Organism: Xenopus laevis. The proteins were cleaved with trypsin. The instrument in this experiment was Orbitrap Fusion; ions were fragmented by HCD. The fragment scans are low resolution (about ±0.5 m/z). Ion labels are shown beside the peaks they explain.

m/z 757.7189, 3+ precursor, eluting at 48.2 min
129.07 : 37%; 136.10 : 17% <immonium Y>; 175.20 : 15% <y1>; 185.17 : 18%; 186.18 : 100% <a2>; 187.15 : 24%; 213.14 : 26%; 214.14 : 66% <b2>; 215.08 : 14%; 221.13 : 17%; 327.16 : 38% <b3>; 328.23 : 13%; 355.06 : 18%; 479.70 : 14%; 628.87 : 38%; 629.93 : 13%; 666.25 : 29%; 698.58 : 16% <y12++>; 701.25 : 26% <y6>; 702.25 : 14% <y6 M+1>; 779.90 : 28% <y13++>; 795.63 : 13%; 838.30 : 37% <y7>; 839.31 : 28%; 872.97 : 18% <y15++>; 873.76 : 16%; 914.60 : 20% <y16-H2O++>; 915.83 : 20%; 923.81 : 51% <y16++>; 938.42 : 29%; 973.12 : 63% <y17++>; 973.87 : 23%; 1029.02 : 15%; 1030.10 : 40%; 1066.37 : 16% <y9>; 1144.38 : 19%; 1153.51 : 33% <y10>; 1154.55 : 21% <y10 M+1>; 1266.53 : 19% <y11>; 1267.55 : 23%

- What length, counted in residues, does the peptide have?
  A total of 20 residues.

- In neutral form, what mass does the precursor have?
  2270.135 Da, calculated as (m/z − 1.00728) × 3.

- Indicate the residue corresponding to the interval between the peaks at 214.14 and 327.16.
  The spacing comes out at 113.02. That corresponds to leucine or isoleucine (L/I), residue mass 113.08.

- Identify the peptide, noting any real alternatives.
  1) NVLVTGEYELSEVHNQGQVR, 0.99

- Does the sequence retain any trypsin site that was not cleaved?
  There are none.